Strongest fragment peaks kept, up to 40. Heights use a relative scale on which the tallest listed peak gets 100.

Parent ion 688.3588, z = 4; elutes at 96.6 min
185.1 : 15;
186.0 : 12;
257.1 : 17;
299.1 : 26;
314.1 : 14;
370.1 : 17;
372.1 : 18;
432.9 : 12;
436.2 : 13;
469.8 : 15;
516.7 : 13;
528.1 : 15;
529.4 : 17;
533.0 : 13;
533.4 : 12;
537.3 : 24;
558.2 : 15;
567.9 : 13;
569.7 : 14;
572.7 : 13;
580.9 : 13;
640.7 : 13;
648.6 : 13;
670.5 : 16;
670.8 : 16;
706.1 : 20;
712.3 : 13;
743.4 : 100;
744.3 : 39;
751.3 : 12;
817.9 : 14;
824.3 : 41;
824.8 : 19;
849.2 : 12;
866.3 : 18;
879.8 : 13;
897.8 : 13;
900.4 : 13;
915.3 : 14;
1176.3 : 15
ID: LGQAETENLM[Oxidation]PHDLINSKPISSAIR
Est. probability: 0.90
Formula: C117H196N34O40S | Theoretical neutral mass: 2749.4069 Da | Precursor error: -0.3 ppm | Intensity explained: 38% | Bonds covered: 7 of 24 | Protein: DNA-directed RNA polymerase subunit beta (rpoB, Q0K606) | Protein's organism: Cupriavidus necator | Observed mass: 2749.406 Da | Order not fixed by the main ion series: L1-Q3, E5-L9, P11-S17, P19-I20, S21-R25
Ion assignments: 533.0 = y5, 743.4 = y7, 372.1 = y7++, 436.2 = y8++, 824.3 = y15++, 897.8 = y16++, 299.1 = b3, 370.1 = b4, 744.3 = y7 isotope

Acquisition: Sample from Cupriavidus necator H16. The sample: strain: H16 (ATCC 17699); material: cell pellet; medium: defined minimal medium DSM 55 modified. Proteolysis: trypsin. The mass spectrometer used for acquisition was Orbitrap Fusion Lumos. Fragment m/z values are accurate only to about 0.5.